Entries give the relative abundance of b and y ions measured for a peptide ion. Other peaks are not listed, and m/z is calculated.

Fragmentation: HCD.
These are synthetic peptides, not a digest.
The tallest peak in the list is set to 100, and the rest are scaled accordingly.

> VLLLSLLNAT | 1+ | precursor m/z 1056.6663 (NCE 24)
213.160:3 <b(2)>
305.146:4 <y(3)>
326.244:12 <b(3)>
418.230:2 <y(4)>
439.328:13 <b(4)>
526.360:35 <b(5)>
531.314:6 <y(5)>
618.346:12 <y(6)>
639.444:85 <b(6)>
731.430:8 <y(7)>
752.528:54 <b(7)>
844.514:8 <y(8)>
866.571:32 <b(8)>
937.608:100 <b(9)>

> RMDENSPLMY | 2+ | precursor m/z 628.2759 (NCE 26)
182.081:21 <y(1)>
313.122:24 <y(2)>
367.150:3 <b(6)++>
415.677:12 <b(7)++>
472.219:7 <b(8)++>
523.258:8 <y(4)>
537.739:3 <b(9)++>
646.261:3 <b(5)>
733.293:23 <b(6)>
943.430:100 <b(8)>
1074.471:28 <b(9)>

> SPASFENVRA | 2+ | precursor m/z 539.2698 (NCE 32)
185.092:40 <b(2)>
246.156:4 <y(2)>
256.129:28 <b(3)>
343.161:10 <b(4)>
345.224:3 <y(3)>
368.193:3 <y(6)++>
459.267:15 <y(4)>
490.230:2 <b(5)>
494.746:3 <b(9)++>
495.754:37 <y(9)++>
588.310:27 <y(5)>
735.378:46 <y(6)>
822.410:100 <y(7)>
893.448:87 <y(8)>
990.500:5 <y(9)>

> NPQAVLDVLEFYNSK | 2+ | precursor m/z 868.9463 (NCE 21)
147.113:5 <y(1)>
212.103:12 <b(2)>
234.145:15 <y(2)>
340.162:32 <b(3)>
348.188:30 <y(3)>
411.199:60 <b(4)>
510.267:70 <b(5)>
511.251:40 <y(4)>
623.351:42 <b(6)>
658.320:37 <y(5)>
738.378:16 <b(7)>
763.398:22 <y(13)++>
787.362:43 <y(6)>
811.925:73 <y(14)++>
837.446:26 <b(8)>
900.446:46 <y(7)>
950.531:21 <b(9)>
999.515:25 <y(8)>
1079.573:17 <b(10)>
1114.542:71 <y(9)>
1226.642:11 <b(11)>
1227.626:100 <y(10)>
1326.694:53 <y(11)>
1389.705:7 <b(12)>
1397.731:40 <y(12)>
1525.790:7 <y(13)>

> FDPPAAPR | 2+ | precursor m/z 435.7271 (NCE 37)
175.119:3 <y(1)>
256.153:53 <y(5)++>
263.103:5 <b(2)>
272.172:6 <y(2)>
304.679:23 <y(6)++>
343.209:9 <y(3)>
414.246:26 <y(4)>
511.299:100 <y(5)>
608.352:35 <y(6)>

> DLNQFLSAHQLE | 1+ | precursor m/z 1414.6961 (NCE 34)
148.060:6 <y(1)>
229.118:7 <b(2)>
343.161:11 <b(3)>
389.203:15 <y(3)>
471.220:34 <b(4)>
526.262:100 <y(4)>
597.299:24 <y(5)>
618.288:39 <b(5)>
684.331:45 <y(6)>
731.372:14 <b(6)>
797.415:21 <y(7)>
818.404:8 <b(7)>
889.441:10 <b(8)>
944.484:12 <y(8)>
1026.500:40 <b(9)>
1072.542:2 <y(9)>
1154.559:43 <b(10)>
1186.585:5 <y(10)>
1267.643:15 <b(11)>
1299.669:3 <y(11)>

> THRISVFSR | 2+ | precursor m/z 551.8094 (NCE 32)
175.119:100 <y(1)>
239.114:52 <b(2)>
262.151:7 <y(2)>
395.215:22 <b(3)>
409.219:10 <y(3)>
421.238:7 <b(7)++>
432.756:30 <y(7)++>
464.754:5 <b(8)++>
501.286:30 <y(8)++>
508.288:12 <y(4)>
595.320:38 <y(5)>
694.399:20 <b(6)>
708.404:57 <y(6)>
841.468:22 <b(7)>
864.505:5 <y(7)>
928.500:25 <b(8)>